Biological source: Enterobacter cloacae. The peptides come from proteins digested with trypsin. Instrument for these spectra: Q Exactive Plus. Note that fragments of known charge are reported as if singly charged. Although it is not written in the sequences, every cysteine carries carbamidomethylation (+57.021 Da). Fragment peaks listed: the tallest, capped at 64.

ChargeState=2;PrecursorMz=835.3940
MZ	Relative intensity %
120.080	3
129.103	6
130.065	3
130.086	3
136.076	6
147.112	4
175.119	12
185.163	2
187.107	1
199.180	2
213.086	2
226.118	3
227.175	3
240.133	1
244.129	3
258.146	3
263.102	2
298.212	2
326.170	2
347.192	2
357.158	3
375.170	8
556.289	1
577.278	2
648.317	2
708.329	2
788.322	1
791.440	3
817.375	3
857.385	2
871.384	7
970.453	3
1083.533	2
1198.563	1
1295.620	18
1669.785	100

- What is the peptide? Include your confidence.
  KDMPDLVYMTEAEK
Assignment confidence: firm

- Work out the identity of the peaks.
  129.103 → y1-H2O
130.086 → y1-NH3
136.076 → imm Y
147.112 → y1
226.118 → b2-H2O
244.129 → b2
258.146 → y2-H2O
326.170 → int. PDL
347.192 → y3
357.158 → b3-H2O
375.170 → b3
577.278 → y5
648.317 → y11++
708.329 → y6
871.384 → y7
970.453 → y8
1083.533 → y9
1198.563 → y10
1295.620 → y11
1669.785 → parent

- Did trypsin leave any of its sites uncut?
  1 missed, following K1.